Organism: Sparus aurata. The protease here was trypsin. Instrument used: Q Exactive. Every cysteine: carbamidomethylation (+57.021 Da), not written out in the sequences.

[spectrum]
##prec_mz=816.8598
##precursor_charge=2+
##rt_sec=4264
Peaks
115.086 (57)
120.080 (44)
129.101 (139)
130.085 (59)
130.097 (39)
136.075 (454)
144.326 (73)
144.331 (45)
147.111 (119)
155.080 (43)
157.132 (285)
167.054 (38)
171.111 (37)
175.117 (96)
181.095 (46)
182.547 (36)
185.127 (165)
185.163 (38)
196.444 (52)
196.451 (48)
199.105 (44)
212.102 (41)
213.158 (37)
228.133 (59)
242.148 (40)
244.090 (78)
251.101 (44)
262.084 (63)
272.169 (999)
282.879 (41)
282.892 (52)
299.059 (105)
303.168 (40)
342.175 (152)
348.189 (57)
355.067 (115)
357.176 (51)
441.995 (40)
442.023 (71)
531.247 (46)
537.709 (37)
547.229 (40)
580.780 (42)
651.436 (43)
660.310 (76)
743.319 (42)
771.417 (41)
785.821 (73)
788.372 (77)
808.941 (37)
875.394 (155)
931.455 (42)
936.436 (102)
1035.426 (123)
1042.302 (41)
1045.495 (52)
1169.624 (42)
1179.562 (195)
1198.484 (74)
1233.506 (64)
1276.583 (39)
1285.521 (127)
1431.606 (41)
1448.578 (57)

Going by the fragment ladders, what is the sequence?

At charge 2+, a precursor m/z of 816.8598 gives a neutral mass of 1631.705 Da.

Reading the y ions from the C-terminus, with water plus a proton (19.018) as the start:
y1 175.117: +156.099 = R
y2 272.169: +97.052 = P
y4 547.229: +275.060 = a gap that fits C(+57.02) + D (order open)
y5 660.310: +113.081 = L/I
y6 788.372: +128.062 = Q
y7 875.394: +87.022 = S
y8 1035.426: +160.032 = C(+57.02)
y9 1198.484: +163.058 = Y
y10 1285.521: +87.037 = S
y11 1448.578: +163.057 = Y
MH+ minus the last y ion: 184.13 = a gap that fits A + L/I (order open)

b ions read from the N-terminal end; the starting point is a proton (1.007):
b2 185.127: +184.120 = a gap that fits A + L/I (order open)
b3 348.189: +163.062 = Y

What the steps support is (184.120 Da)YSYCSQL(275.060 Da)PR; they leave the rest open. Leu and Ile weigh the same, so both are written L.

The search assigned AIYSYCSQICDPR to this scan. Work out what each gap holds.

184.120 Da is AI, whose residues add up to 184.121.
275.060 Da is C(+57.02)D, whose residues add up to 275.058.
Its calculated mass is 1631.707 Da, and the precursor gives 1631.705.

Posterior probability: 99%
Peaks accounted for: 136.075 [immonium Y], 157.132 [a(2)], 175.117 [y(1)], 185.127 [b(2)], 242.148 [int(QI)], 251.101 [int(YS)], 272.169 [y(2)], 348.189 [b(3)], 547.229 [y(4)], 660.310 [y(5)], 788.372 [y(6)], 875.394 [y(7)], 1035.426 [y(8)], 1198.484 [y(9)], 1285.521 [y(10)], 1448.578 [y(11)]